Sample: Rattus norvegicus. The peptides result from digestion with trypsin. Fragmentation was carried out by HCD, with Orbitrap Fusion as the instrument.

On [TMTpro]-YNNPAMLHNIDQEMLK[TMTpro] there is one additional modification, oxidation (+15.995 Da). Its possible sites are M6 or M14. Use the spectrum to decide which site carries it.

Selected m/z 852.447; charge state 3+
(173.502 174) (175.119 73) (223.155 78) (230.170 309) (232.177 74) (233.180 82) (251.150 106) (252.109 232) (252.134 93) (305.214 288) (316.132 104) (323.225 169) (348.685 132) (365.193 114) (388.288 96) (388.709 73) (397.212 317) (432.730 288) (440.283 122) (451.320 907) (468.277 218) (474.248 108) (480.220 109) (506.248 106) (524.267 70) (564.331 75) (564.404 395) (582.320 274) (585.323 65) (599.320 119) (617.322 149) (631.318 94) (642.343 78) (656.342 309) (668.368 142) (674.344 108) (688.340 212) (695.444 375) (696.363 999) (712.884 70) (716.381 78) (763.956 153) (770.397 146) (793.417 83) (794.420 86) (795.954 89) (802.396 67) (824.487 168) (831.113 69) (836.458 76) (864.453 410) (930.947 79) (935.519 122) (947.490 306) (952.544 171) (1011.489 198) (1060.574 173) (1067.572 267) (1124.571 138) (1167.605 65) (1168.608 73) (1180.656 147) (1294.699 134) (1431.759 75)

The modification is placed on M6, which gives [TMTpro]-YNNPAM[Oxidation]LHNIDQEMLK[TMTpro]. With the modification on M6 there is a fit to b(9)++ at 688.340, y(3) at 695.444 and y(6) at 1067.572; with it on M14 there is not.

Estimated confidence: 0.99
Assigned peaks: 696.363: b(3) | 451.320: y(1) | 864.453: b(5) | 564.404: y(2) | 695.444: y(3) | 947.490: b(6)-CH4SO | 305.214: whole tag | 582.320: b(2) | 1067.572: y(6) | 252.109: internal HN | 468.277: b(1) | 688.340: b(9)++ | 1011.489: b(6) | 1060.574: b(7)-CH4SO | 952.544: y(5) | 824.487: y(4) | 1180.656: y(7) | 668.368: a(3) | 1124.571: b(7) | 1294.699: y(8) | 440.283: a(1) | 935.519: y(5)-NH3 | 365.193: internal LHN | 480.220: internal HNID | 251.150: internal LH | 316.132: internal PAM[Oxidation] | 631.318: b(8)++ | 793.417: b(4) | 930.947: b(13)++ | 223.155: internal LH-CO | 716.381: y(9)++ | 836.458: a(5) | 1431.759: y(9) | 831.113: precursor-CH4SO+++ | 802.396: b(11)++